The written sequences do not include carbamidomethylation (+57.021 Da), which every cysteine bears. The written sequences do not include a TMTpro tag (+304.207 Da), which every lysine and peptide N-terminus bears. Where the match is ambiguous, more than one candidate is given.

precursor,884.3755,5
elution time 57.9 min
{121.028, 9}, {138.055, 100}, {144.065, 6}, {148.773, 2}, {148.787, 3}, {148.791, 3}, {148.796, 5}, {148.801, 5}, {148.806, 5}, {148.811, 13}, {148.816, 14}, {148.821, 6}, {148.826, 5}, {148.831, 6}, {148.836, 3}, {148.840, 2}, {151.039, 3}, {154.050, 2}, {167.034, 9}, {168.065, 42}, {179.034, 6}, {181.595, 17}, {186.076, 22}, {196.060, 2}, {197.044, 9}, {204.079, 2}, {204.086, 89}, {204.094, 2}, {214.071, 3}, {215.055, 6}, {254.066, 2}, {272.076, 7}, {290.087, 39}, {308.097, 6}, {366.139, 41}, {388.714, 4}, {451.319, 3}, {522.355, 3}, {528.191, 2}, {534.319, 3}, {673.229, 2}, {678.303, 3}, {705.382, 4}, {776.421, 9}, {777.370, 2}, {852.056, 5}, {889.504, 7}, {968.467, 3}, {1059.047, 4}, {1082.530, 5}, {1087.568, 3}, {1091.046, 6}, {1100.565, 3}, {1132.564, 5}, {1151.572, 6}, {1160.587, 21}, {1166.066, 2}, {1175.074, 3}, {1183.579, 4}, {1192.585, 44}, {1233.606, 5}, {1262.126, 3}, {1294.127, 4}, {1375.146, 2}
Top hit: GTAGNALM[Oxidation]DGASQLVGEN[Glycan:HexNAc4Hex5NeuGc2]R, 0.90
Modified residues: oxidation on M8 and an N-glycan of composition HexNAc4Hex5NeuGc2 on N18; Formula: C166[13C]7H286N32[15N]2O96S; Explained intensity: 65%; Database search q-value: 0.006; Observed mass: 4416.841 Da; Residues the ladder does not order: G1-A3, G4-N5, M8-D9, G10-R19
Fragment assignments: 138.055 HexNAc fragment; 204.086 HexNAc; 1192.585 Y1++; 168.065 HexNAc-2H2O; 366.139 HexHexNAc; 290.087 NeuGc-H2O; 186.076 HexNAc-H2O; 776.421 b6; 889.504 b7; 144.065 HexNAc fragment; 1151.572 b9; 308.097 NeuGc; 1091.046 Y0++; 705.382 b5; 1294.127 Y2++; 1087.568 b9-CH4SO; 534.319 b3; 1375.146 Y3++; 528.191 Hex2HexNAc

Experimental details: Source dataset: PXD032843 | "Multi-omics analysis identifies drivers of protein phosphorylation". Sample species: Mus musculus. Experimental condition: strain: Collaborative Cross strains (mixed in multiplex); material: heart; treatment: fasted 6 hours; extract: Fe-NTA phosphopeptide enrichment; multiplexed samples: male and female mice of 58 Collaborative Cross strains plus pooled reference. Proteolysis was carried out with trypsin. Note that fragmentation was by HCD.